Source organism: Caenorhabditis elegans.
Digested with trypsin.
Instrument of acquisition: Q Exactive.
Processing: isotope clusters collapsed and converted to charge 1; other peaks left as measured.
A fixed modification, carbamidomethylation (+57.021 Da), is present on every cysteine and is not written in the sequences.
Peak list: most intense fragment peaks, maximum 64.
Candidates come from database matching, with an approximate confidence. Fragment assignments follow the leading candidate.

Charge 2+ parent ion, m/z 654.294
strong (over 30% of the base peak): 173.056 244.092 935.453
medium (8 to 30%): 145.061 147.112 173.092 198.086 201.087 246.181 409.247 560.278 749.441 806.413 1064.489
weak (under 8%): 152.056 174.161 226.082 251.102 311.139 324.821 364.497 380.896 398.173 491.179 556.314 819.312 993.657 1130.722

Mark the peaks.
y1+ +K	147.11
y2+ +V	246.18
y3+ +Y	409.25
y4+ +F	556.31
y6+ +SY	806.41
y7+ +E	935.45
y8+ +E	1064.49
b2+ +DG	173.06
b3+ +A	244.09
b3-H2O+	226.08
a2+	145.06
int(AE-CO)	173.09
int(AE)	201.09
int(SY)	251.10
int(YF)	311.14
int(SYF)	398.17

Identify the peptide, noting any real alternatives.
DGAEESYFYVK
How sure: 99%

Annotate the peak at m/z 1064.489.
m/z: 1064.489 | Ion: y8+ | Description: the last 8 residues (EESYFYVK), charge 1+

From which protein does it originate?
Lipoprotein (CELE_Y43F8A.2, Q9U2G6), residues 163 to 173.

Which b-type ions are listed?
b2 and b3.

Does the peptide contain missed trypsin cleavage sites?
No.